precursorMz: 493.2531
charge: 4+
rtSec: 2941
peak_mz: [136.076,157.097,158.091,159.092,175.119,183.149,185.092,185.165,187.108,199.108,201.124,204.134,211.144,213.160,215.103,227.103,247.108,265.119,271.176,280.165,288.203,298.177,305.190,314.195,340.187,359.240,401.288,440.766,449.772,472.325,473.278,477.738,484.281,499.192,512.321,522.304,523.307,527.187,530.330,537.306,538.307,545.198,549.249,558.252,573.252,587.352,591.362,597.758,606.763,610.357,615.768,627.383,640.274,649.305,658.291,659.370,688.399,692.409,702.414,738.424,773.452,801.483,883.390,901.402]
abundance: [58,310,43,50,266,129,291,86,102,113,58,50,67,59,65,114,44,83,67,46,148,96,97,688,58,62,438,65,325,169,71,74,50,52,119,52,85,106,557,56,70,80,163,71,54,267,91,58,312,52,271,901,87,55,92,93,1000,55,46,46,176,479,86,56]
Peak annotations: imm. Y 136.076, y1-NH3 158.091, y1 175.119, LP-CO internal 183.149, DV-CO internal 187.108, PE-CO internal 199.108, LP internal 211.144, DV internal 215.103, PE internal 227.103, a2 265.119, y2-NH3 271.176, y2 288.203, y5-H2O++ 305.190, y5++ 314.195, LPE internal 340.187, y3 401.288, y4-H2O 512.321, b4-H2O 527.187, y4 530.330, b4 545.198, b9-H2O++ 549.249, b9++ 558.252, b10-H2O++ 606.763, y5-NH3 610.357, b10++ 615.768, y5 627.383, b5-H2O 640.274, b7-H2O 883.390, b7 901.402
Assignment: EYDHIKDVN[+0.9840]DLPELLR
Confidence: 0.95
Mods: deamidation on N9 | Molecular formula: C87H136N22O30 | Mass error: +2.0 ppm | Bonds covered: 9 of 15 | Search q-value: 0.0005 | Measured neutral mass: 1968.983 Da

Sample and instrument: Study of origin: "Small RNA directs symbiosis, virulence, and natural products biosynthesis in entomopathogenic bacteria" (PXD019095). Taxonomy: Photorhabdus laumondii. Digestion: trypsin. The mass spectrometer was Q Exactive.